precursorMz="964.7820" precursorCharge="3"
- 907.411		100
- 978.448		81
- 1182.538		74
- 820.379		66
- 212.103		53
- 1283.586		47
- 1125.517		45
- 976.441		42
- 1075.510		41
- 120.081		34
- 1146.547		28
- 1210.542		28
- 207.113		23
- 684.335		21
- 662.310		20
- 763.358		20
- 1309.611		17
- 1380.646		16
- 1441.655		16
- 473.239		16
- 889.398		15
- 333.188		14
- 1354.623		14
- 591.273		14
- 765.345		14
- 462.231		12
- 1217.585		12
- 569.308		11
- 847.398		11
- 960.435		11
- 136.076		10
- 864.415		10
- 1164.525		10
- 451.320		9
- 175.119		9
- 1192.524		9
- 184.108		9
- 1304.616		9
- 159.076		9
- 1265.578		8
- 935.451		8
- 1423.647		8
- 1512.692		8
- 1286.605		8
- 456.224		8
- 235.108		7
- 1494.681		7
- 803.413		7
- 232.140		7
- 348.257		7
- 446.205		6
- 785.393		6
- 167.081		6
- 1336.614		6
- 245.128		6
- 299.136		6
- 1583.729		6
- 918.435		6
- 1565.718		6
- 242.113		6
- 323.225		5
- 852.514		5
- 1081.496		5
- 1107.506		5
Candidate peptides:
#1 SFPNPFLDYEVAASATGFASGTAEETGR 0.99
Mods: none; Precursor error: -0.3 ppm; Cleavages seen: 23 of 27; Observed mass: 2891.324 Da
Interpreted peaks:
- 907.411		100 y9
- 978.448		81 y10
- 1182.538		74 y12
- 820.379		66 y8
- 212.103		53 internal PN
- 1283.586		47 y13
- 1125.517		45 y11
- 976.441		42 unknown
- 1075.510		41 unknown
- 120.081		34 imm F
- 1146.547		28 unknown
- 1210.542		28 b10
- 207.113		23 a2
- 684.335		21 internal PNPFLD
- 662.310		20 y6
- 763.358		20 y7
- 1309.611		17 b11
- 1380.646		16 b12
- 1441.655		16 y15
- 473.239		16 internal PFLD
- 889.398		15 y9-H2O
- 333.188		14 y3
- 1354.623		14 y14
- 591.273		14 y5
- 765.345		14 internal PFLDYE
- 462.231		12 y4
- 1217.585		12 unknown
- 569.308		11 internal PNPFL
- 847.398		11 unknown
- 960.435		11 y10-H2O
- 136.076		10 imm Y
- 864.415		10 unknown
- 1164.525		10 y12-H2O
- 451.320		9 unknown
- 175.119		9 y1
- 1192.524		9 b10-H2O
- 184.108		9 internal PN-CO
- 1304.616		9 unknown
- 159.076		9 internal AS
- 1265.578		8 y13-H2O
- 935.451		8 unknown
- 1423.647		8 y15-H2O
- 1512.692		8 y16
- 1286.605		8 unknown
- 456.224		8 internal FPNP
- 235.108		7 b2
- 1494.681		7 y16-H2O
- 803.413		7 b7
- 232.140		7 y2
- 348.257		7 unknown
- 446.205		6 b4
- 785.393		6 b7-H2O
- 167.081		6 unknown
- 1336.614		6 y14-H2O
- 245.128		6 internal FP
- 299.136		6 unknown
- 1583.729		6 y17
- 918.435		6 b8
- 1565.718		6 y17-H2O
- 242.113		6 unknown
- 323.225		5 unknown
- 852.514		5 unknown
- 1081.496		5 b9
- 1107.506		5 y11-H2O

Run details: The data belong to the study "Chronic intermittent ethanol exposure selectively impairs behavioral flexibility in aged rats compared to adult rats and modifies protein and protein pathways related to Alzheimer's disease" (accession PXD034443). The sample was sourced from Rattus norvegicus. Sample details: material: hippocampus; time: young adult (8 weeks old at start); tmt mix: ethanol gavage and water gavage rats; fraction: 19. The digestion used trypsin. Mass spectrometer: Q Exactive HF.